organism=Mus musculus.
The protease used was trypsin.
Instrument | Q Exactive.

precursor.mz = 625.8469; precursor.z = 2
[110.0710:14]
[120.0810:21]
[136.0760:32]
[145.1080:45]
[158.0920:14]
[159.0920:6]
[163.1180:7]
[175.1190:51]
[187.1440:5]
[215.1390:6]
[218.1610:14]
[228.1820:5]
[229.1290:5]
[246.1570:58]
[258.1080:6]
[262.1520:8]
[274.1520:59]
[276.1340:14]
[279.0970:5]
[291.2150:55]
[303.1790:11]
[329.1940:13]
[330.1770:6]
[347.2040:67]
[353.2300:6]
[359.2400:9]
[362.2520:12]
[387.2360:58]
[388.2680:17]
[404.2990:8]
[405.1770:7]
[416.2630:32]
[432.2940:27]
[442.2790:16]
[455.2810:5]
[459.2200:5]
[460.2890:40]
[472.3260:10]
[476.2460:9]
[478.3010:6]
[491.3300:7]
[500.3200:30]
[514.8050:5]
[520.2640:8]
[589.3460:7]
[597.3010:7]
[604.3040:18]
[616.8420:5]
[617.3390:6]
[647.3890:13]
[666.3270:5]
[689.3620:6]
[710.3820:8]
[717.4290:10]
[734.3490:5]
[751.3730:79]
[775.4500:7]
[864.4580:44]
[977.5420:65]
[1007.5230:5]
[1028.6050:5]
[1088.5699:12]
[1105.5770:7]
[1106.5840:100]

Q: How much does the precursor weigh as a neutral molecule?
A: 1249.679 Da = 2 × (m/z − 1.00728).

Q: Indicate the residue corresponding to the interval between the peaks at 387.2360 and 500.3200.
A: Taking the difference yields 113.0840, in agreement with leucine or isoleucine (L/I), residue mass 113.0841.

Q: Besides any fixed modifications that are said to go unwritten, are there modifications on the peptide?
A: Yes, the following: an iTRAQ 4-plex tag on the N-terminus.

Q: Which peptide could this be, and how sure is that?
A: (itraq4)-ELIFQETAR - 99%

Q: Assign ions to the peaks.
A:
- immonium F, 120.0810
- whole tag, 145.1080
- y1-NH3, 158.0920
- y1, 175.1190
- y2-NH3, 229.1290
- y2, 246.1570
- internal QE, 258.1080
- b1, 274.1520
- internal FQ, 276.1340
- y3-H2O, 329.1940
- y3-NH3, 330.1770
- y3, 347.2040
- a2, 359.2400
- b2, 387.2360
- internal FQE, 405.1770
- y4-NH3, 459.2200
- a3, 472.3260
- y4, 476.2460
- b3, 500.3200
- y5, 604.3040
- p-H2O++, 616.8420
- p-NH3++, 617.3390
- b4, 647.3890
- y6-NH3, 734.3490
- y6, 751.3730
- b5, 775.4500
- y7, 864.4580
- y8, 977.5420

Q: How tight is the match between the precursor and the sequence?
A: The deviation from the calculated m/z of 625.8467 is +0.3 ppm.

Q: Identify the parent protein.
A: Mitogen-activated protein kinase 3 (Mapk3, Q63844), residues 363 to 371.

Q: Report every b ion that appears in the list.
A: b1, b2, b3, b4 and b5.